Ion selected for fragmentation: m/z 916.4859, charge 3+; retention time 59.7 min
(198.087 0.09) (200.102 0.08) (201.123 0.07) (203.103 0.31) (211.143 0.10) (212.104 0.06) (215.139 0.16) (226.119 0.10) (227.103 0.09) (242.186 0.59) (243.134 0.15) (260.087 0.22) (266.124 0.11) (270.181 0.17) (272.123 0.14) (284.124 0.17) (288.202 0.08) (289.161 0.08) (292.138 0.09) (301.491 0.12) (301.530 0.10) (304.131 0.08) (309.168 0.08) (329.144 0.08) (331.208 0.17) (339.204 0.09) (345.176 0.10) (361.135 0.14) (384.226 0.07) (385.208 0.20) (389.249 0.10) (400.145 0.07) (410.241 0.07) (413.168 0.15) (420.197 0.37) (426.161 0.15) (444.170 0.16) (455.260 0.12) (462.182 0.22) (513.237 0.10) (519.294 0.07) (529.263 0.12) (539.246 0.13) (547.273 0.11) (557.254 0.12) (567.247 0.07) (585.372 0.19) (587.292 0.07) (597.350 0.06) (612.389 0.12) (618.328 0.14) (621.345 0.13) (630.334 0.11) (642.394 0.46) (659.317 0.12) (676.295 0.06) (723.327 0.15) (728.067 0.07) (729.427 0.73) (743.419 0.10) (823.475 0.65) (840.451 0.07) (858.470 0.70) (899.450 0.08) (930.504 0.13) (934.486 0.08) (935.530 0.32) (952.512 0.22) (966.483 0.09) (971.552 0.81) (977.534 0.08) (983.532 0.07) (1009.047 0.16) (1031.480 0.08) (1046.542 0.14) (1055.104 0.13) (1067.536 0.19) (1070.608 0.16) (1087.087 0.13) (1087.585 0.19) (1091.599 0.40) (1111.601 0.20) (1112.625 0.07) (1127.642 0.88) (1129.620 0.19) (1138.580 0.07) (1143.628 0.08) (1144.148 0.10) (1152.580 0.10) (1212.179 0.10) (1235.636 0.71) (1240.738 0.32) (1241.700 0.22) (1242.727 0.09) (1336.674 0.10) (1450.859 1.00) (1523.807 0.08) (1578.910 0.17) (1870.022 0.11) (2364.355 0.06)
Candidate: TTSGDIGVM(+15.99)PGHQPLLGVLESGPVTIR
Chance of being right: 99%
Other candidates: none
Formula: C119H199N33O39S
Monoisotopic mass: 2746.4324 Da
Precursor mass error: +1.3 ppm
Intensity explained: 53%
Bond coverage: 17 of 26
Precursor neutral mass: 2746.436 Da
Order not shown by the fragments: S3-D5, G7-V8, P10-H12, P14-L15, P23-V24, I26-R27
Annotated peaks: internal VT 201.123, b2 203.103, internal PL 211.143, internal TI 215.139, internal QP 226.119, internal LE 243.134, internal SGD 260.087, internal HQ 266.124, internal IGV 270.181, b3-H2O 272.123, y2 288.202, internal PGH 292.138, internal GVM(+15.99) 304.131, b4-H2O 329.144, internal QPL 339.204, internal TSGD 361.135, internal DIGV 385.208, y3 389.249, internal PGHQ 420.197, b5-H2O 444.170, b5 462.182, b6-H2O 557.254, y5 585.372, internal PGHQPL 630.334, y6 642.394, y7 729.427, y8-H2O 840.451, y8 858.470, y18++ 935.530, y9 971.552, y19++ 1009.047, y10 1070.608, y21++ 1087.087, y21++ M+1 1087.585, y11 1127.642, y22++ 1143.628, y12 1240.738, y14 1450.859, y15 1578.910

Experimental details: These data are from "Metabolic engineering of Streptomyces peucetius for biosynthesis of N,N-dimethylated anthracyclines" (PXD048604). The specimen is from Streptomyces peucetius subsp. caesius. The proteins were cleaved with trypsin. Mass spectrometer: Q Exactive HF. Fragmentation method: HCD.